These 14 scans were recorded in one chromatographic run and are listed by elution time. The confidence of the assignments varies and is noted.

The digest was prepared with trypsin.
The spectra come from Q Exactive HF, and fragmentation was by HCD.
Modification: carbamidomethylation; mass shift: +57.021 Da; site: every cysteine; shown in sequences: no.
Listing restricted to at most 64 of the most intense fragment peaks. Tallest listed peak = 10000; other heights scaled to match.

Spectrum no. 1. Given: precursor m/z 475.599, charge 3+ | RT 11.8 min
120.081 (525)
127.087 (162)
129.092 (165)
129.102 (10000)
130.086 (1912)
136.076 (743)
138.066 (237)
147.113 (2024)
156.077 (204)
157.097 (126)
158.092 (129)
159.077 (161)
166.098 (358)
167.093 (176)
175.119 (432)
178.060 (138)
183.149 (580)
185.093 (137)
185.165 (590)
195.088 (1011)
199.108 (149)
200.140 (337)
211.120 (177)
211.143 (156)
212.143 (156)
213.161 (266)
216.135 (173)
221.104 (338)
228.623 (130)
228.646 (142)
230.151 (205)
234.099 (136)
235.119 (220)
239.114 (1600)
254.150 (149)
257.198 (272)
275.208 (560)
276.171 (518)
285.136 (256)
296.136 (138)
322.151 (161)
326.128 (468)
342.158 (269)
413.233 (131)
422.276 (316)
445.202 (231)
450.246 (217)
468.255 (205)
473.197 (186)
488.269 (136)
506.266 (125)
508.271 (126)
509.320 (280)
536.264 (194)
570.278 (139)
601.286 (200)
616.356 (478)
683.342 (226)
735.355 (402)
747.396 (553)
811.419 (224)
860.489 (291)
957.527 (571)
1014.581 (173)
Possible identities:
1. HTTKPLMGHFKK 0.99
Chemical formula: C65H105N19O15S | Theoretical neutral mass: 1423.7758 Da | Bond coverage: 7 of 11
Peaks accounted for: 120.081 imm F; 129.102 y(1)-18; 130.086 y(1)-17; 147.113 y(1); 211.120 a(2); 221.104 b(2)-18; 239.114 b(2); 257.198 y(2)-18; 275.208 y(2); 322.151 b(3)-18; 326.128 internal MGH; 342.158 internal GHF; 422.276 y(3); 450.246 b(4)-18; 468.255 b(4); 473.197 internal MGHF; 536.264 internal PLMGH; 616.356 y(5); 747.396 y(6); 957.527 y(8)

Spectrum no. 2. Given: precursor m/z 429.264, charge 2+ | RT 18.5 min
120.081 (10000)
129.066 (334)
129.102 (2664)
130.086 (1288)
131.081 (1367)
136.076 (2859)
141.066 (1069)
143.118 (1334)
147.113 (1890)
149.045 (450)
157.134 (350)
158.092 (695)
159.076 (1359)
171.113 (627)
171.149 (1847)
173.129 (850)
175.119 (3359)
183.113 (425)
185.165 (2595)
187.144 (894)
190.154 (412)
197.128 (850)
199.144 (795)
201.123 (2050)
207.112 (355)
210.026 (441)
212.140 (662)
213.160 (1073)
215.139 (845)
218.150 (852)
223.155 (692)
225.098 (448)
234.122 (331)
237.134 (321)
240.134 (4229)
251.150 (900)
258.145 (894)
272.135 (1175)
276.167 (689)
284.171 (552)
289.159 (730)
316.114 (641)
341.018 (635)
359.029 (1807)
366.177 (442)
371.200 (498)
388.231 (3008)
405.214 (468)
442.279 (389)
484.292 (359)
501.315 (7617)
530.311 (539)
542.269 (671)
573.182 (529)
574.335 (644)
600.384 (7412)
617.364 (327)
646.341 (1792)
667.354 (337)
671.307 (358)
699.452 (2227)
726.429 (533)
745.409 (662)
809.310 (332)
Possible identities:
1. GTVVLVNR 0.98
Chemical formula: C37H68N12O11 | Theoretical neutral mass: 856.5131 Da | Bond coverage: 6 of 7
Peaks accounted for: 131.081 a(2); 141.066 b(2)-18; 158.092 y(1)-17; 159.076 b(2); 171.149 internal VV-28; 173.129 internal TV-28; 175.119 y(1); 183.113 internal TV-18; 185.165 internal VL-28; 199.144 internal VV; 201.123 internal TV; 213.160 internal VL; 240.134 b(3)-18; 258.145 b(3); 272.135 y(2)-17; 289.159 y(2); 371.200 y(3)-17; 388.231 y(3); 484.292 y(4)-17; 501.315 y(4); 600.384 y(5); 699.452 y(6)

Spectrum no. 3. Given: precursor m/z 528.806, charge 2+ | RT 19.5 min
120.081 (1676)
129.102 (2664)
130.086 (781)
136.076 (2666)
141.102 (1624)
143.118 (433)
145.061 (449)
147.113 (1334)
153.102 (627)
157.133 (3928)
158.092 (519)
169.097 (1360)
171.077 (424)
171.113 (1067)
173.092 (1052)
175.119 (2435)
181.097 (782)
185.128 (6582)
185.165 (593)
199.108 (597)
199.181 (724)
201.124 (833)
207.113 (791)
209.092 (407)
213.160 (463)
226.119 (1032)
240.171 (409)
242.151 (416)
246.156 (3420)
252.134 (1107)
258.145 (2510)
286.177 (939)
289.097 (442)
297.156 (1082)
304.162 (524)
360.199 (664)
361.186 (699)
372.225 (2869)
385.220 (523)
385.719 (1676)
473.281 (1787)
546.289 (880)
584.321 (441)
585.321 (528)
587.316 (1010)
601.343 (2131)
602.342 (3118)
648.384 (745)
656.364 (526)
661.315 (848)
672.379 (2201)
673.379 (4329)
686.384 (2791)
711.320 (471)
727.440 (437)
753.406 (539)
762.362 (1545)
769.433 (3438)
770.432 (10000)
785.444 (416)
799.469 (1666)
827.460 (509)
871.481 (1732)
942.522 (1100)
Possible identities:
1. SGLIVNTPQK 0.98
Chemical formula: C46H81N13O15 | Theoretical neutral mass: 1055.5975 Da | Bond coverage: 6 of 9
Peaks accounted for: 129.102 y(1)-18; 130.086 y(1)-17; 145.061 b(2); 147.113 y(1); 258.145 b(3); 372.225 y(3); 587.316 y(5); 686.384 y(6); 799.469 y(7)
Further peaks fit a co-eluting peptide: LATPAQLNAR, charge 2, m/z 527.80; its peaks: 175.119 y(1); 185.128 b(2); 246.156 y(2); 286.177 b(3); 360.199 y(3); 473.281 y(4); 601.343 y(5); 672.379 y(6); 769.433 y(7)

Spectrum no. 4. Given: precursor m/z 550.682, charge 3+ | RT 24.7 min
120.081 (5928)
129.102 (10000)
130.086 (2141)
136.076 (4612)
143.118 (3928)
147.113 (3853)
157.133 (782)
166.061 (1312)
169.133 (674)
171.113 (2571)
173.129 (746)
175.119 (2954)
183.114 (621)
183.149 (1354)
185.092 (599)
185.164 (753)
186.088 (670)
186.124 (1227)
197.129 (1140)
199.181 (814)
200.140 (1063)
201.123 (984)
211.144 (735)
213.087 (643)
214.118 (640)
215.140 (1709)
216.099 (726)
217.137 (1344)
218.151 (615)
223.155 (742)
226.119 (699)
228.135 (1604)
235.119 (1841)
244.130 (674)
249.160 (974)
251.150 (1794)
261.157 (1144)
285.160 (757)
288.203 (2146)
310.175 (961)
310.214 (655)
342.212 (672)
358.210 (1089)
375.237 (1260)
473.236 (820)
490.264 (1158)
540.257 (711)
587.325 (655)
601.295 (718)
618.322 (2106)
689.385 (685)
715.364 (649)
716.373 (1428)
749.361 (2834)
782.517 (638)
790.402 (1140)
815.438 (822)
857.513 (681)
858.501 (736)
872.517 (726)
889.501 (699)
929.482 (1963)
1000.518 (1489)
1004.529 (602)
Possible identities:
1. KALEQGLKPIVVINK 0.65
Peaks accounted for: 129.102 y(1)-18; 130.086 y(1)-17; 147.113 y(1); 183.114 b(2)-17; 200.140 b(2); 244.130 y(2)-17; 261.157 y(2); 782.517 y(7)
Further peaks fit a co-eluting peptide: LHPHFSAIMQDTVR, charge 3, m/z 551.28; its peaks: 175.119 y(1); 251.150 b(2); 375.237 y(3); 490.264 y(4); 618.322 y(5); 749.361 y(6); 790.402 b(7)

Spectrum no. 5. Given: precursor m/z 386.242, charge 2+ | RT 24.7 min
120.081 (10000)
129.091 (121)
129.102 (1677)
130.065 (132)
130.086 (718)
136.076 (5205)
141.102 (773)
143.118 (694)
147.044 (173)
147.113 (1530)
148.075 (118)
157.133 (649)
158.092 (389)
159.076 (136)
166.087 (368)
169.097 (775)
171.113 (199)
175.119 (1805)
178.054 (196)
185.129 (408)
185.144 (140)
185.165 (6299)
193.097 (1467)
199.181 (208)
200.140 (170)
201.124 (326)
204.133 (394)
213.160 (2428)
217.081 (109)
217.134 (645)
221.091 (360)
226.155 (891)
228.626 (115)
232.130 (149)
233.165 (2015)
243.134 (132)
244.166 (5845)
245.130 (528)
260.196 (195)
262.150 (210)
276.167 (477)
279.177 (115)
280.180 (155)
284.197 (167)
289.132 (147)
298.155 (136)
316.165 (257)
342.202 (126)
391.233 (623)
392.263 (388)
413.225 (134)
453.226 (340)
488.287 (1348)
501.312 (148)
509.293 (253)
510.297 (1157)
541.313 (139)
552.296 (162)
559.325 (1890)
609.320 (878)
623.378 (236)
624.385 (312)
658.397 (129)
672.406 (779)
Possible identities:
1. VLAPFPK 0.95
Chemical formula: C39H62N8O8 | Theoretical neutral mass: 770.4691 Da | Bond coverage: 6 of 6
Peaks accounted for: 120.081 imm F; 129.102 y(1)-18; 130.086 y(1)-17; 141.102 internal AP-28; 147.113 y(1); 157.133 internal LA-28; 169.097 internal AP; 185.129 internal LA; 185.165 a(2); 213.160 b(2); 217.134 internal PF-28; 226.155 y(2)-18; 244.166 y(2); 245.130 internal PF; 284.197 b(3); 316.165 internal APF; 391.233 y(3); 488.287 y(4); 559.325 y(5); 672.406 y(6)

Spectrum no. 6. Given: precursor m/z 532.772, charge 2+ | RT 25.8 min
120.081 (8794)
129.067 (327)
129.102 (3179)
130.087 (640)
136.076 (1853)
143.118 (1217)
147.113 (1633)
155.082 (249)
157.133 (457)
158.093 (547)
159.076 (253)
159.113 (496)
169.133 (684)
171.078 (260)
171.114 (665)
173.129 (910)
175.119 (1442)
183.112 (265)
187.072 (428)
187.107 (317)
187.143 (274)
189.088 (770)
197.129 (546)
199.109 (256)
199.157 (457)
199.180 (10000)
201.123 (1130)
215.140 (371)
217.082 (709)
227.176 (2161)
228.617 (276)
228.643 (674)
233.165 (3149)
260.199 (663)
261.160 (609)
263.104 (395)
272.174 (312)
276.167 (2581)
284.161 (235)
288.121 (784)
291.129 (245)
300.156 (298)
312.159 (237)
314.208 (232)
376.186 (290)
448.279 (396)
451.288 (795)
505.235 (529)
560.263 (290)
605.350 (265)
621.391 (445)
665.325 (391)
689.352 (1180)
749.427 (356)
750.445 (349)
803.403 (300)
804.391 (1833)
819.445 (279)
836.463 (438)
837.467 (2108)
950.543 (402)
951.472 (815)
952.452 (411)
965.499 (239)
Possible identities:
1. IFDALNDTR 0.75
Peaks accounted for: 120.081 imm F; 158.093 y(1)-17; 175.119 y(1); 233.165 a(2); 261.160 b(2); 276.167 y(2); 300.156 internal DAL; 376.186 b(3); 505.235 y(4); 689.352 y(6); 804.391 y(7); 951.472 y(8)

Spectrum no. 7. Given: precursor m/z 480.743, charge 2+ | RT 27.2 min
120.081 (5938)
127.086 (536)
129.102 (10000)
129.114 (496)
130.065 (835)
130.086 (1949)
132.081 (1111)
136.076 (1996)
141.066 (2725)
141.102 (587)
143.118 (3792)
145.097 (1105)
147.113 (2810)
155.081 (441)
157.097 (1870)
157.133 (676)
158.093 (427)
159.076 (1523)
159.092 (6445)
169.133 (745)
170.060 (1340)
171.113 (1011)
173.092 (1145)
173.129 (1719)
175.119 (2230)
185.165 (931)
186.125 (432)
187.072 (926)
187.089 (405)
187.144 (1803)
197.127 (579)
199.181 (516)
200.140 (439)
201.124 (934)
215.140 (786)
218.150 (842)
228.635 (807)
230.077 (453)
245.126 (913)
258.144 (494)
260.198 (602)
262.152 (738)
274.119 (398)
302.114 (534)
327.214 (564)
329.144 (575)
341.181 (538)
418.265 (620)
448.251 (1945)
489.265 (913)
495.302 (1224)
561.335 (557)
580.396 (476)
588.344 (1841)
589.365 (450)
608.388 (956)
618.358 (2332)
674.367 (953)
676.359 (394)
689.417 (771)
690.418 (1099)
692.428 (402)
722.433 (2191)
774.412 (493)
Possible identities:
1. ADWVDNLK 0.80
Peaks accounted for: 129.102 y(1)-18; 130.086 y(1)-17; 147.113 y(1); 159.076 a(2); 159.092 imm W; 187.072 b(2); 260.198 y(2); 329.144 internal VDN; 489.265 y(4); 588.344 y(5); 774.412 y(6)

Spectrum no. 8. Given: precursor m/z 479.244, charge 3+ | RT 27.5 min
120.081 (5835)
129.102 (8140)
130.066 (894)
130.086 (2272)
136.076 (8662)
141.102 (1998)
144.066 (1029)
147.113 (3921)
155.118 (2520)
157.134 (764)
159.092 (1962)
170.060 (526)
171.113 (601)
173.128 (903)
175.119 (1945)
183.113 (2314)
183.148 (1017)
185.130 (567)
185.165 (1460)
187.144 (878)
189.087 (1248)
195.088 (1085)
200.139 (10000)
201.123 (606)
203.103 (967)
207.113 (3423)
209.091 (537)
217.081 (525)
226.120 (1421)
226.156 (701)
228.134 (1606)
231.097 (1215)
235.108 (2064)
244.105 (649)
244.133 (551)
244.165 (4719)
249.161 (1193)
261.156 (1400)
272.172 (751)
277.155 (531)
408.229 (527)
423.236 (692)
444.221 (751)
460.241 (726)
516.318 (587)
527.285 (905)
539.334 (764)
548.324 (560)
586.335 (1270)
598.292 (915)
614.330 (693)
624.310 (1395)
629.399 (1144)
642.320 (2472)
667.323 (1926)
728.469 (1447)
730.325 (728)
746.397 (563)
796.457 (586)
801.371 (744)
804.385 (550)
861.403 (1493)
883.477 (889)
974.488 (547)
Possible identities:
1. NIAYLGHGMAFNK 0.98
Chemical formula: C65H98N18O17S | Theoretical neutral mass: 1434.7078 Da | Bond coverage: 8 of 12
Peaks accounted for: 120.081 imm F; 129.102 y(1)-18; 130.086 y(1)-17; 136.076 imm Y; 147.113 y(1); 200.139 a(2); 228.134 b(2); 244.133 y(2)-17; 261.156 y(2); 408.229 y(3); 444.221 b(4)-18; 614.330 b(6)-18; 667.323 y(6); 804.385 y(7); 861.403 y(8); 974.488 y(9)

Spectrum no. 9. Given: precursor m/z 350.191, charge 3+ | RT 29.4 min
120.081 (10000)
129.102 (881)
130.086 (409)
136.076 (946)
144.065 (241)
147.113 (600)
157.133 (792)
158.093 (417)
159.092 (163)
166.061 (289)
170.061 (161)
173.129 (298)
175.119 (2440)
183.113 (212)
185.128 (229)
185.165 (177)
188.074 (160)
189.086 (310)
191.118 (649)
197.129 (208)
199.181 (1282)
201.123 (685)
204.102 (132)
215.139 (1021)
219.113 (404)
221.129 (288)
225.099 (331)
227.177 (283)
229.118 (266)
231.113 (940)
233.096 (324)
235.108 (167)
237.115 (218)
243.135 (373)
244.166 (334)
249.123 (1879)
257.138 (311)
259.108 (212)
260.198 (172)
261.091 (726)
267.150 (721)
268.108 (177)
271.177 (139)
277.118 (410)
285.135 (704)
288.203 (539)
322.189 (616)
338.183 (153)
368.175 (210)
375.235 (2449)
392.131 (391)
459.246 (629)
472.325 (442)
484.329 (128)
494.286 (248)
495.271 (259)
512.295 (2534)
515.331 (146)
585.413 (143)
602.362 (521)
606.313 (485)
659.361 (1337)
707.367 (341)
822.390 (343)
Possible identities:
1. LEFFHSLR 0.95
Chemical formula: C50H73N13O12 | Theoretical neutral mass: 1047.5502 Da | Bond coverage: 6 of 7
Peaks accounted for: 120.081 imm F; 158.093 y(1)-17; 173.129 internal SL-28; 175.119 y(1); 183.113 internal SL-18; 201.123 internal SL; 215.139 a(2); 225.099 internal HS; 243.135 b(2); 249.123 internal EF-28; 257.138 internal FH-28; 259.108 internal EF-18; 271.177 y(2)-17; 277.118 internal EF; 285.135 internal FH; 288.203 y(2); 338.183 internal HSL; 375.235 y(3); 494.286 y(4)-18; 495.271 y(4)-17; 512.295 y(4); 659.361 y(5)

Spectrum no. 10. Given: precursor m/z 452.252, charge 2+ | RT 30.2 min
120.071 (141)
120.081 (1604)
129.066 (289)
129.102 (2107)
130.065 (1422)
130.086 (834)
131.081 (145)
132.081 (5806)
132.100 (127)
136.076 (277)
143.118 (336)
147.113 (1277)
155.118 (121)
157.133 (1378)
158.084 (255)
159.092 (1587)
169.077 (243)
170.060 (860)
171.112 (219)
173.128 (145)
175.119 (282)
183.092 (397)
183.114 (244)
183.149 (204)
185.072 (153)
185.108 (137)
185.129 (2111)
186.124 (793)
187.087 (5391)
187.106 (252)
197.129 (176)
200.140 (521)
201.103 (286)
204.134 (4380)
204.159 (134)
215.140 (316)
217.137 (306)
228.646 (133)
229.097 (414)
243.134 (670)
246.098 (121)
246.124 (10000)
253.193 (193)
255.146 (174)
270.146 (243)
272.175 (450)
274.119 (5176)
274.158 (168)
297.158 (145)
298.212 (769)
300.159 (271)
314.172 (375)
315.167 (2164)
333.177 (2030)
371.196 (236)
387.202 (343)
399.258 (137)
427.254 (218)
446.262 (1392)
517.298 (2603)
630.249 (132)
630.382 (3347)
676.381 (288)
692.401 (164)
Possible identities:
1. SWLALEGK 0.95
Chemical formula: C42H66N10O12 | Theoretical neutral mass: 902.4862 Da | Bond coverage: 6 of 7
Peaks accounted for: 129.102 y(1)-18; 130.086 y(1)-17; 147.113 y(1); 157.133 internal LA-28; 159.092 imm W; 185.129 internal LA; 186.124 y(2)-18; 187.106 y(2)-17; 204.134 y(2); 215.140 internal LE-28; 243.134 internal LE; 246.124 a(2); 274.119 b(2); 298.212 internal LAL; 314.172 internal ALE; 315.167 y(3)-18; 333.177 y(3); 387.202 b(3); 427.254 internal LALE; 446.262 y(4); 517.298 y(5); 630.382 y(6)

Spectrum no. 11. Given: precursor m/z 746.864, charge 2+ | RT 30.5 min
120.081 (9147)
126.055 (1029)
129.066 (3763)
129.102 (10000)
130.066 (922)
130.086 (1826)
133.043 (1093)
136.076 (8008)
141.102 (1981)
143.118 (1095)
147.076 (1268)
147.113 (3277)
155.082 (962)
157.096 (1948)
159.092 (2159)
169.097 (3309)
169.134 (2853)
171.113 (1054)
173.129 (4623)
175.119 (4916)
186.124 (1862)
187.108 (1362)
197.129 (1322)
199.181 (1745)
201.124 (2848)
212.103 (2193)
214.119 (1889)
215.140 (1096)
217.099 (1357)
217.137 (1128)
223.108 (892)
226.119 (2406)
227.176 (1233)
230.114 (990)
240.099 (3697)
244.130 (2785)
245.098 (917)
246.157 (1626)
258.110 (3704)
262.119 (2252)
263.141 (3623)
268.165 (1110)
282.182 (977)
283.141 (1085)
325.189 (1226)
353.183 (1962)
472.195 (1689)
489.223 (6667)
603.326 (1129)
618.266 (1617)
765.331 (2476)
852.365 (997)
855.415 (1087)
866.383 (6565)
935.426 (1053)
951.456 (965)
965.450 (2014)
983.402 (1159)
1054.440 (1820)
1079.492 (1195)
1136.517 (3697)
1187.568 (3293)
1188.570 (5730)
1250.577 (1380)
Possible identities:
1. GVSIGNVTFEPGCR 0.99
Chemical formula: C63H101N19O21S | Theoretical neutral mass: 1491.7140 Da | Bond coverage: 10 of 13
Peaks accounted for: 120.081 imm F; 129.102 a(2); 133.043 imm C(cam); 157.096 b(2); 175.119 y(1); 226.119 b(3)-18; 244.130 b(3); 472.195 y(4)-17; 489.223 y(4); 618.266 y(5); 765.331 y(6); 866.383 y(7); 965.450 y(8); 1079.492 y(9); 1136.517 y(10)

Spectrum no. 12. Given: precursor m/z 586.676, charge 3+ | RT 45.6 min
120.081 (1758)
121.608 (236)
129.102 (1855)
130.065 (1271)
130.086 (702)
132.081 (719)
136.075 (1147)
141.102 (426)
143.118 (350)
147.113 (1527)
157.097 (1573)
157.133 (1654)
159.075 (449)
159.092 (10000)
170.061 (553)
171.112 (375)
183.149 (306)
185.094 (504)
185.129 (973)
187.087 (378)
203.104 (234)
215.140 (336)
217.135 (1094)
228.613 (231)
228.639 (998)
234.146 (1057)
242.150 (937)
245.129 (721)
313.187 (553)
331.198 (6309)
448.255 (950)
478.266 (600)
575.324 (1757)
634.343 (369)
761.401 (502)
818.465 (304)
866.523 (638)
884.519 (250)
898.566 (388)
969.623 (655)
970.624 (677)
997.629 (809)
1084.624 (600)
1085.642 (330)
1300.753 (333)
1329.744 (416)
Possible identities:
1. VGLFRPITLWPFPSK 0.99
Chemical formula: C88H132N20O18 | Theoretical neutral mass: 1757.0028 Da | Bond coverage: 7 of 14
Peaks accounted for: 120.081 imm F; 129.102 a(2); 130.086 y(1)-17; 143.118 internal GL-28; 147.113 y(1); 157.097 b(2); 159.092 imm W; 171.112 internal GL; 185.094 internal PS; 215.140 internal IT; 217.135 internal PF-28; 234.146 y(2); 245.129 internal PF; 313.187 y(3)-18; 331.198 y(3); 478.266 y(4); 575.324 y(5); 761.401 y(6); 866.523 b(8)-18; 969.623 a(9); 970.624 a(9) isotope; 997.629 b(9)

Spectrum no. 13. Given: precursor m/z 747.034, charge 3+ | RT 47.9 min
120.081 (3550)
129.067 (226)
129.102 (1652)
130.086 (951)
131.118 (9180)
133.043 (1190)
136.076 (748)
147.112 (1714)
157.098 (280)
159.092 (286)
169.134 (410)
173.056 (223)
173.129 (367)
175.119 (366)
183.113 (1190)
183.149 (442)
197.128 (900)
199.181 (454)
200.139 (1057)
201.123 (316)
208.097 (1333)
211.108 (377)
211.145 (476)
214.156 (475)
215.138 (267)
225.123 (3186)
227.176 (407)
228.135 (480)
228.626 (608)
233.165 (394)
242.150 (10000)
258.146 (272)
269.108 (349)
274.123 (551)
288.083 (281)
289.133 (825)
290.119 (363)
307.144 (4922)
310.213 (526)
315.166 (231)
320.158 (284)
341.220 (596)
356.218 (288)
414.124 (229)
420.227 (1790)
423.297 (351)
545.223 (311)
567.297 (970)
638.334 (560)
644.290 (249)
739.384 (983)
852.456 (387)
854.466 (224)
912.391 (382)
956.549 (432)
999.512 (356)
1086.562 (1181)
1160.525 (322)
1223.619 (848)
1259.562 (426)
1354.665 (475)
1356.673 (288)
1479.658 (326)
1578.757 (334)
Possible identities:
1. LQVGDDSGLMHSFITAFLCK 0.99
Chemical formula: C99H155N25O30S2 | Theoretical neutral mass: 2238.0813 Da | Bond coverage: 12 of 19
Peaks accounted for: 120.081 imm F; 129.102 y(1)-18; 130.086 y(1)-17; 133.043 imm C(cam); 147.112 y(1); 157.098 internal VG; 173.056 internal GD; 197.128 internal IT-18; 200.139 internal QV-28; 214.156 a(2); 215.138 internal IT; 225.123 b(2)-17; 228.135 internal QV; 242.150 b(2); 258.146 internal SGL; 269.108 internal MH; 274.123 internal LC; 288.083 internal GDD; 289.133 y(2)-18; 290.119 y(2)-17; 307.144 y(2); 320.158 internal TAF; 341.220 b(3); 420.227 y(3); 567.297 y(4); 638.334 y(5); 739.384 y(6); 852.456 y(7); 1086.562 y(9); 1223.619 y(10); 1354.665 y(11)

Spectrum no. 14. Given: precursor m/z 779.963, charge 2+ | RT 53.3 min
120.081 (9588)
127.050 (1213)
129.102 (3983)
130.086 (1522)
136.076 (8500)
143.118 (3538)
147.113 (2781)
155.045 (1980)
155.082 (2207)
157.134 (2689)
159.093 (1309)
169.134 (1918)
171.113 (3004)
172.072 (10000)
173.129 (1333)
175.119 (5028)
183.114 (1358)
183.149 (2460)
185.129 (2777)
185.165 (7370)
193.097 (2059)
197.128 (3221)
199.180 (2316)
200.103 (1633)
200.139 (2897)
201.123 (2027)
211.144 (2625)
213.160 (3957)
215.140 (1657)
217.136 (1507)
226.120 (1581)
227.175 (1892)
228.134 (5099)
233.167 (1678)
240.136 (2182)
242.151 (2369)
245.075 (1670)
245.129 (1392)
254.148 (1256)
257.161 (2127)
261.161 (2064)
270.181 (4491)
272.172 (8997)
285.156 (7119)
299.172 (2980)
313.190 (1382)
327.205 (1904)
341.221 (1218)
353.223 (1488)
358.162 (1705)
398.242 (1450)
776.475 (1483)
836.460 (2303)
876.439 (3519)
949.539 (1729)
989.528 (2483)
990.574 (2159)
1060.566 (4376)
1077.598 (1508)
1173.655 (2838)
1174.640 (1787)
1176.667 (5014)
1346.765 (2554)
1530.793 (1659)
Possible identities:
1. VIGIGETILDILFR 0.35
2. VIGIGETILDIIFR 0.35
The sequence fits with Ile and with Leu.
Peaks accounted for under the best match: 120.081 imm F; 175.119 y(1); 185.165 a(2); 213.160 b(2); 228.134 internal GIG; 270.181 b(3); 341.221 internal IGIG; 776.475 y(6); 1176.667 y(10); 1346.765 y(12)